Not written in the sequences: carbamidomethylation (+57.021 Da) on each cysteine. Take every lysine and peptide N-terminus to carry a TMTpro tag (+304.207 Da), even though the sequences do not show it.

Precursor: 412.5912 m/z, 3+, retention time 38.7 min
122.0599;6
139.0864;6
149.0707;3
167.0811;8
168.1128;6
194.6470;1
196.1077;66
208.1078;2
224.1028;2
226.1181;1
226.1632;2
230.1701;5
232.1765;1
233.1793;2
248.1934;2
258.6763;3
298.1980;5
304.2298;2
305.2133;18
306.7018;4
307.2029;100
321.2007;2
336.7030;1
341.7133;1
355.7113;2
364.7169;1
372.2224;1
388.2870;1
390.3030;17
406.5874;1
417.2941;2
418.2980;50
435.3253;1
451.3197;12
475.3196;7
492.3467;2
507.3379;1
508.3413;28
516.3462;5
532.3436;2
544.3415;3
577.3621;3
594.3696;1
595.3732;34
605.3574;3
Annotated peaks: 451.3197 (y1); 226.1632 (y1++); 508.3413 (y2); 595.3732 (y3); 418.2980 (b1); 475.3196 (b2); 544.3415 (b3); 577.3621 (y3-H2O); 372.2224 (y5-H2O++); 390.3030 (a1); 516.3462 (a3); 406.5874 (parent-H2O+++); 224.1028 (int. GS[-18.0106]P); 305.2133 (cleaved tag)
What it could be:
#1 LGS[-18.0106]PSGK | 0.90
Modifications: dehydration on S3; Formula: C43[13C]14H96N10[15N]4O15; Precursor mass error: -1.0 ppm; Bonds covered: 6 of 6; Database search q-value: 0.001; Species: Homo sapiens

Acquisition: The origin of the sample is Homo sapiens. Sample conditions: run type: fraction series; extract: Fe-NTA phosphopeptide enrichment; fraction: 7. Digestion of the proteins employed trypsin. Instrument used: Orbitrap Ascend. Fragmentation used: HCD.